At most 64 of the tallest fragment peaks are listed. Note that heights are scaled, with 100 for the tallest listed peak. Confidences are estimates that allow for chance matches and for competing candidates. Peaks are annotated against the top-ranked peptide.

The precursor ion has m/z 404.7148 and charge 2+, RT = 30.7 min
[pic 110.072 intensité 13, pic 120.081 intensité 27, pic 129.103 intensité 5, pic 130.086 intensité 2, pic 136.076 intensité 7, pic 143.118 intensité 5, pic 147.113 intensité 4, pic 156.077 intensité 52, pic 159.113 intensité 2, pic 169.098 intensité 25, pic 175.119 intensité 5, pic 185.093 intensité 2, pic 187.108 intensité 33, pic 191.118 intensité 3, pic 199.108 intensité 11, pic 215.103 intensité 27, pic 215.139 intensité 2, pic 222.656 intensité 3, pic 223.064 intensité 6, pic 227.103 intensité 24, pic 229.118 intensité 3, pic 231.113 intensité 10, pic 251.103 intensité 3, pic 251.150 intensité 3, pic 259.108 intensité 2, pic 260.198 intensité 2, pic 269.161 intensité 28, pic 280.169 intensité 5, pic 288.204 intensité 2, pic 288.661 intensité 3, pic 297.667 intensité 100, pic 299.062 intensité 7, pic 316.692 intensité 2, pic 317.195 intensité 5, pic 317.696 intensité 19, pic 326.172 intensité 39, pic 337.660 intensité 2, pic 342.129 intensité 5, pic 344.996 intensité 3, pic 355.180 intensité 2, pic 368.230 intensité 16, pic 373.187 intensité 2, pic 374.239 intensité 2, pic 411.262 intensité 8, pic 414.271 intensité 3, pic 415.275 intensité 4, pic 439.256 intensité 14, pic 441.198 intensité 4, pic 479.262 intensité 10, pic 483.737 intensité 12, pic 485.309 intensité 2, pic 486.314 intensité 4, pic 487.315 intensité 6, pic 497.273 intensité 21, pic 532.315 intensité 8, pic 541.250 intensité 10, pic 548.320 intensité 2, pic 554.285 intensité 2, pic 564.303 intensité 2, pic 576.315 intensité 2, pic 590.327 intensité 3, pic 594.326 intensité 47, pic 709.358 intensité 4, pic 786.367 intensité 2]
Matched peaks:
y5²⁺: 297.667
y1: 156.077
y5: 594.326
internal-PEV: 326.172
a2: 187.108
y2: 269.161
b2: 215.103
internal-PE: 227.103
y4: 497.273
y3: 368.230
internal-PEVL: 439.256
H immonium: 110.072
internal-PE-CO: 199.108
y4-H2O: 479.262
internal-DPE: 342.129
y6: 709.358
b4: 441.198
y2-H2O: 251.150
y5-H2O²⁺: 288.661
internal-EV: 229.118
y6²⁺: 355.180
y5-H2O: 576.315
Peptide call: VDPEVLH (99%)
Modified residues: none; Monoisotopic mass: 807.4127 Da; Precursor error: +2.9 ppm; Matched intensity: 66%; Bonds covered: 6 of 6; Protein match: Angiopoietin-related protein 4 (ANGPTL4, Q9BY76); Organism: Homo sapiens

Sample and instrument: organism=Homo sapiens. Ions fragmented via HCD.